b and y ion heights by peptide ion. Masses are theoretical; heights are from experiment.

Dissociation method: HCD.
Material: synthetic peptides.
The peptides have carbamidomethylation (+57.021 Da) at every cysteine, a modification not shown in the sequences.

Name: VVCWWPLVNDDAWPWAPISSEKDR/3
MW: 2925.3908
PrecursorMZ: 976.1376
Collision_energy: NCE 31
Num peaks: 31
175.119 210 y1
199.144 140 b2
290.146 30 y2
359.175 539 b3
361.177 20 y6++
418.241 70 y3
466.246 100 y8++
501.764 40 y9++
545.254 70 b4
547.283 20 y4
594.804 20 y10++
634.315 70 y5
643.330 130 y11++
721.348 160 y6
731.333 40 b5
736.370 30 y12++
834.432 40 y7
931.484 789 y8
941.470 30 b7
993.471 20 y17++
1002.521 270 y9
1098.540 170 y19++
1188.601 140 y10
1191.579 70 y20++
1269.609 30 b10
1285.654 999 y11
1471.733 110 y12
1542.770 70 y13
1657.797 40 y14
1772.824 10 y15
1886.867 30 y16

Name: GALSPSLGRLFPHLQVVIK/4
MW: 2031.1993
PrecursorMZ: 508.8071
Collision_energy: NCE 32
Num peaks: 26
129.066 100 b2
147.113 140 y1
242.150 90 b3
260.197 70 y2
329.182 40 b4
359.265 30 y3
418.771 20 y7++
458.334 30 y4
467.298 90 y8++
536.331 50 y14+++
568.682 999 y15+++
586.392 50 y5
591.677 40 b17+++
597.693 529 y16+++
629.372 20 b18+++
635.388 20 y17+++
667.372 110 b13++
699.476 110 y6
703.935 80 y12++
723.914 50 b14++
760.477 80 y13++
803.993 270 y14++
836.535 40 y7
852.520 210 y15++
896.036 50 y16++
933.588 50 y8

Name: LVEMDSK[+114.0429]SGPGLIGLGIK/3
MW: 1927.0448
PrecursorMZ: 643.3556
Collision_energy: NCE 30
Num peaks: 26
147.113 150 y1
213.160 949 b2
260.197 50 y2
317.218 270 y3
342.202 280 b3
430.302 110 y4
434.287 420 y9++
462.797 50 y10++
487.324 719 y5
588.270 60 b5
600.408 480 y6
627.382 140 y12++
670.898 280 y13++
713.492 130 y7
728.412 240 y14++
749.882 30 b14++
770.513 240 y8
793.932 260 y15++
858.453 619 y16++
867.566 619 y9
907.988 160 y17++
924.588 739 y10
1004.472 40 b8
1011.620 999 y11
1253.758 90 y12
1340.790 50 y13